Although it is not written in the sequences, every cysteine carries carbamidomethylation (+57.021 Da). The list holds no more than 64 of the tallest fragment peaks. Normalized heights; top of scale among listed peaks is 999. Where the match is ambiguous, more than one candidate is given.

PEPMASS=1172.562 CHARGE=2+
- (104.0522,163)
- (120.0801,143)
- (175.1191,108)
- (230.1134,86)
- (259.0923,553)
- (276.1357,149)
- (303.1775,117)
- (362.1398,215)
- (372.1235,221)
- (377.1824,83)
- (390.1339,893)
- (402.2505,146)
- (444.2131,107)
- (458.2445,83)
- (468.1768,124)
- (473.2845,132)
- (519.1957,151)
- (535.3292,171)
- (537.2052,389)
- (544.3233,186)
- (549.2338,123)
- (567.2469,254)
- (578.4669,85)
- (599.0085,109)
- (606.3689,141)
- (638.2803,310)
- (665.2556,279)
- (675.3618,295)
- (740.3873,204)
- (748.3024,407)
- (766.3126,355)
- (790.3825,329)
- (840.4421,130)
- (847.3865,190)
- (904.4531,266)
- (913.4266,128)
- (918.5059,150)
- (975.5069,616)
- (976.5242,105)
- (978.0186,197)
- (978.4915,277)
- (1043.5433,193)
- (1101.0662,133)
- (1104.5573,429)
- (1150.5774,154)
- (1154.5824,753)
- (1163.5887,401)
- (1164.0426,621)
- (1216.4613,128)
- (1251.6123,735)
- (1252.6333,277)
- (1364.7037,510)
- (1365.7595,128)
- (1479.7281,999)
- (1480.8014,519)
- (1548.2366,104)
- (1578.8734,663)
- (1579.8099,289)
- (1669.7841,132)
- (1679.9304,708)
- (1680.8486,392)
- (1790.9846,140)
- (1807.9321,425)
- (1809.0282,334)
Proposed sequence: [+42.0106]-TDMFQTVDLFEGKDMAAVQR
Conf.: probable
Close rivals: n/a
Modified residues: acetylation on the N-terminus
Calculated mass: 2343.0875 Da
Share of listed intensity explained: 55%
Protein: Transgelin (TAGLN, Q01995)
Taxon: Homo sapiens
Residues whose order the peaks leave open: T1-D2, G12-K13
Explained peaks:
y1 175.1191
y2 303.1775
y3 402.2505
y4 473.2845
y5 544.3233
y6 675.3618
y7 790.3825
y9 975.5069
y10 1104.5573
y11 1251.6123
y12 1364.7037
y13 1479.7281
y16 1807.9321
y16^2 904.4531
b2 259.0923
b3 390.1339
b4 537.2052
b5 665.2556
b6 766.3126
b3-18 372.1235
b4-18 519.1957
b6-18 748.3024
a3 362.1398
prec-17^2 1164.0426
internal QT 230.1134
internal FQ 276.1357
internal FQT 377.1824
internal QTVD 444.2131
Imm-M 104.0522
Imm-F 120.0801

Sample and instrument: Organism of origin: Homo sapiens. Enzyme: trypsin. Note that fragmentation was by HCD.